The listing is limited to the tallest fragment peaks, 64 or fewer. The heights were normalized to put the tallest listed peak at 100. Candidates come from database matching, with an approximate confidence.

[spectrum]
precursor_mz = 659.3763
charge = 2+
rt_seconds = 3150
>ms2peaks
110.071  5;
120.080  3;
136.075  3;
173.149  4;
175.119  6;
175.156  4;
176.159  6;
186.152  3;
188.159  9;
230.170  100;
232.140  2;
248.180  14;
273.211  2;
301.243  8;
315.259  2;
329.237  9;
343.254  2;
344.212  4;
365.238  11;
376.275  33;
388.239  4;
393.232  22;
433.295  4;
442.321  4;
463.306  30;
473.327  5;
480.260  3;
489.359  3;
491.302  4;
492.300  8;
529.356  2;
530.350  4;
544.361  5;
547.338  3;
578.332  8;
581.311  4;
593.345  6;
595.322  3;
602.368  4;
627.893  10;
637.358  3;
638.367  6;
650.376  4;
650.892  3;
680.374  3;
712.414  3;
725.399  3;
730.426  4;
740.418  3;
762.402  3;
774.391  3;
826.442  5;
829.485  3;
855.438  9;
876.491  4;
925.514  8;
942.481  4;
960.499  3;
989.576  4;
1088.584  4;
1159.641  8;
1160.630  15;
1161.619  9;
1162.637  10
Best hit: (+229.16)-YVTFN(+0.98)SK(+229.16)
Chance of being right: 0.99
Alternative assignments: nothing close
PTMs: a TMT 6/10/11-plex tag on the N-terminus, deamidation on N5 and a TMT 6/10/11-plex tag on K7 | Elemental formula: C56[13C]8H98N10[15N]2O17 | Monoisotopic mass: 1316.7382 Da | Precursor mass error: -0.1 ppm | Share of listed intensity explained: 53% | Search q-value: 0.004
Interpreted peaks: {"immonium F": 120.080, "immonium Y": 136.075, "cleaved tag": 230.170, "a(1)": 365.238, "y(1)": 376.275, "b(1)": 393.232, "y(2)": 463.306, "b(2)": 492.300, "y(3)": 578.332, "b(3)": 593.345, "precursor-H2O^2": 650.376, "y(4)": 725.399, "b(4)": 740.418, "y(5)": 826.442, "b(5)": 855.438, "y(6)": 925.514, "b(6)": 942.481}

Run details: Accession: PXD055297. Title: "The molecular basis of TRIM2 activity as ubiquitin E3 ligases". The study covers Homo sapiens and Mus musculus. Sample details: method: TMT isobaric labelling, high pH reversed-phase fractionation, nanoLC-MS/MS DDA; fraction: fraction 3. Protein digestion was performed with trypsin. These are HCD spectra.